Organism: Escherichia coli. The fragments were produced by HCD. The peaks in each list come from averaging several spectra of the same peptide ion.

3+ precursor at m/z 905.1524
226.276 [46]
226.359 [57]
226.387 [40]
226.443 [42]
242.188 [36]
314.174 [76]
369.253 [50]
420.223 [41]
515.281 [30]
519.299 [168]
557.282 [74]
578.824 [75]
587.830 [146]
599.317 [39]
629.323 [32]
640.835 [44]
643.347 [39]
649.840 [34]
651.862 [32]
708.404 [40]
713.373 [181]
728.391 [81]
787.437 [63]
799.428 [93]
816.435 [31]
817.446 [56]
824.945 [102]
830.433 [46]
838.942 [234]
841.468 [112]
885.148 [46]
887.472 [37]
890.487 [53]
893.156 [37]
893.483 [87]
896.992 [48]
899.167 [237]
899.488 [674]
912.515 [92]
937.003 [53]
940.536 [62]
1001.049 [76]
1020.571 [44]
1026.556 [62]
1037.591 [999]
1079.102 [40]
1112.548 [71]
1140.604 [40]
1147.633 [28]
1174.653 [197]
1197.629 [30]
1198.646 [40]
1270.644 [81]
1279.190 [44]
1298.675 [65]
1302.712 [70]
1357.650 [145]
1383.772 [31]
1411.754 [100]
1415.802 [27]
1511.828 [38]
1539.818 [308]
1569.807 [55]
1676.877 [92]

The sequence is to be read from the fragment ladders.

The precursor ion at m/z 905.1524 carries charge 3+, so its neutral mass is 2712.435 Da.

y ions: C-terminus first, starting mass water plus a proton (19.018):
y? 420.223: +401.205 = a gap, not read here
y? 557.282: +137.059 = H
y? 713.373: +156.091 = a gap that could be R, or G + V
y? 841.468: +128.095 = K
y? 940.536: +99.068 = V
y? 1037.591: +97.055 = P
y? 1174.653: +137.062 = H
y? 1302.712: +128.059 = Q
y? 1415.802: +113.090 = L/I
The gap from the last y ion to the whole peptide (MH+) is 1297.64, which corresponds to a gap, not read here

In the b series, reading runs from the N-terminus and begins at a proton (1.007):
b? 515.281: +514.274 = a gap, not read here
b? 629.323: +114.042 = N
b? 728.391: +99.068 = V
b? 799.428: +71.037 = A
b? 912.515: +113.087 = L/I
b? 1026.556: +114.041 = N
b? 1140.604: +114.048 = N
b? 1197.629: +57.025 = G
b? 1298.675: +101.046 = T
b? 1411.754: +113.079 = L/I
b? 1539.818: +128.064 = Q
b? 1676.877: +137.059 = H

Reading, N- to C-terminus: (514.274 Da)NVALNNGTLQHPVK(156.091 Da)H(401.205 Da) (unresolved stretches are given as masses). Mass does not tell L from I, so L stands for either.

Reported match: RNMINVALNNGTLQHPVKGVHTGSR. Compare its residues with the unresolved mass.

- RNMI: calculated 514.269, observed 514.274
- GV: calculated 156.090, observed 156.091
- TGSR: calculated 401.202, observed 401.205
Peptide mass: 2712.435 Da (calculated).

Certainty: very high, 99%
Marked peaks:
y4: 420.223
y5: 557.282
y7: 713.373
y8: 841.468
y9: 940.536
y10: 1037.591
y10++: 519.299
y11: 1174.653
y11++: 587.830
y12: 1302.712
y12++: 651.862
y13: 1415.802
y13++: 708.404
y15++: 787.437
y24++: 1279.190
b4: 515.281
b5: 629.323
b6: 728.391
b7: 799.428
b8: 912.515
b9: 1026.556
b10: 1140.604
b11: 1197.629
b11++: 599.317
b12: 1298.675
b12++: 649.840
b13: 1411.754
b14: 1539.818
b15: 1676.877
b15++: 838.942
b16++: 887.472
b17++: 937.003
b18++: 1001.049
b20++: 1079.102
b21++: 1147.633
y10-NH3: 1020.571
y11-H2O++: 578.824
y12-NH3++: 643.347
b12-H2O++: 640.835
b15-NH3++: 830.433
a13: 1383.772
a14: 1511.828
parent-NH3+++: 899.488
b11 M+1: 1198.646